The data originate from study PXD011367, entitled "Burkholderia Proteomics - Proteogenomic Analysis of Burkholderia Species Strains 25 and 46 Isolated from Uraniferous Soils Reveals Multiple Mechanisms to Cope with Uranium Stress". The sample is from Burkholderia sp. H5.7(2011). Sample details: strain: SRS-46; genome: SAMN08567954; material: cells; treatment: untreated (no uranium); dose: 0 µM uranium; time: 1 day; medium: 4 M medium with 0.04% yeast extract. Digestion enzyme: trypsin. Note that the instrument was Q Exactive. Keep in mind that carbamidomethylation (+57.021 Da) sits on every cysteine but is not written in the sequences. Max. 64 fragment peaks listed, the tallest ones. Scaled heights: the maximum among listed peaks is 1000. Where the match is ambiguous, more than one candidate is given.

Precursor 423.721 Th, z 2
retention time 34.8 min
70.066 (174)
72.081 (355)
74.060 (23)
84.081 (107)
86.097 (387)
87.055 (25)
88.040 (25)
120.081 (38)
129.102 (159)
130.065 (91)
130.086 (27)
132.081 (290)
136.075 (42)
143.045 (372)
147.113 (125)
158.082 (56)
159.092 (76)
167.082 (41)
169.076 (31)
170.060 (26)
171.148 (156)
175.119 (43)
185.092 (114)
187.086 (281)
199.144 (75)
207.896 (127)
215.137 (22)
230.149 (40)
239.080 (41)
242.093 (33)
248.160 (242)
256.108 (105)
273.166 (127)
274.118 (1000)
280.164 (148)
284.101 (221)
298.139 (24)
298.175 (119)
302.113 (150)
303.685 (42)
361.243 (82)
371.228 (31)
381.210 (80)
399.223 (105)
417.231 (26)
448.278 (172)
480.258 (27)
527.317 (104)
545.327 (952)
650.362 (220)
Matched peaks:
mz,ion
147.11,y1+
248.16,y2+
361.24,y3+
448.28,y4+
545.33,y5+
273.17,y5++
302.11,b2+
129.10,y1-H2O+
130.09,y1-NH3+
230.15,y2-H2O+
527.32,y5-H2O+
284.10,b2-H2O+
88.04,a1+
274.12,a2+
167.08,int(PS-H2O)
185.09,int(PS)
215.14,int(IT)
280.16,int(PSI-H2O)
298.18,int(PSI)
399.22,int(PSIT)
70.07,imm P
74.06,imm T
84.08,imm K-NH3
86.10,imm L/I
159.09,imm W
Rank 1: DWPSITK (secure)
Modified residues: none
Monoisotopic mass: 845.4283 Da
Bonds covered: 5 of 6
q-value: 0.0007
Residues whose order the peaks leave open: D1-W2